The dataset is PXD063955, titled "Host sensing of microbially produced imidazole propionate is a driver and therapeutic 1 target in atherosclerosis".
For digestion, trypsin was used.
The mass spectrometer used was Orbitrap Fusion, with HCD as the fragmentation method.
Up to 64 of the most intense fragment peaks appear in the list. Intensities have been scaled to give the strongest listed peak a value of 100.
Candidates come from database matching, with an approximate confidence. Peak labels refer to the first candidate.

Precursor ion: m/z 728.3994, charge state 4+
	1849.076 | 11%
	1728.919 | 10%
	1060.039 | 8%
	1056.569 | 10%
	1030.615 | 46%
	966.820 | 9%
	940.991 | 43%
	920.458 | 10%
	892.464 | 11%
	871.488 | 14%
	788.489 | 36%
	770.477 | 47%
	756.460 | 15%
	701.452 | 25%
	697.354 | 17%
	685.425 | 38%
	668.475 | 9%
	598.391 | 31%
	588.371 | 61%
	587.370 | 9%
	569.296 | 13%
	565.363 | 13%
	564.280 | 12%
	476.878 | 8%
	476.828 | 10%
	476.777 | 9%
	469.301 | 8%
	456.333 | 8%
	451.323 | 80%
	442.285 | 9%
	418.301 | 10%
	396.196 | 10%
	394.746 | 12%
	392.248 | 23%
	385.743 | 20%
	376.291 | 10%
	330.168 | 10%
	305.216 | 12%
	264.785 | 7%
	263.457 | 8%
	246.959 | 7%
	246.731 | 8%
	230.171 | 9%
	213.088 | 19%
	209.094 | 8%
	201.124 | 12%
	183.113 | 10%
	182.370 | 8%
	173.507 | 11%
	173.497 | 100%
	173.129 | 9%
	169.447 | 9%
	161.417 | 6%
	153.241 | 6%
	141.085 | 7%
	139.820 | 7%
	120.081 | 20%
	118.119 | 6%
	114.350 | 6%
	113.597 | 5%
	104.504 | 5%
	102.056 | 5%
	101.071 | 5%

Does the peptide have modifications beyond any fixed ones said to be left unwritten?
Yes, list a TMTpro tag on the N-terminus and a TMTpro tag on K22.

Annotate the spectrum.
ion	m/z
imm. Q	101.071
imm. E	102.056
imm. F	120.081
int IS-CO	173.129
int IS-H2O	183.113
int IS	201.124
whole tag	305.216
int SIE	330.168
b1	392.248
y1	451.323
int PPSSTV	569.296
b3	588.371
y2	598.391
y3	685.425
b4	701.452
y4	756.460
b5-H2O	770.477
b5	788.489
y5	871.488
y14^2+	892.464
y15^2+	940.991
b7	1030.615
y7	1056.569

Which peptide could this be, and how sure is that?
#1 [TMTpro]-SPVISIEPPSSTVQQGQDASFK[TMTpro] 99%

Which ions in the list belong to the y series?
y1, y2, y3, y4, y5, y7, y14 and y15.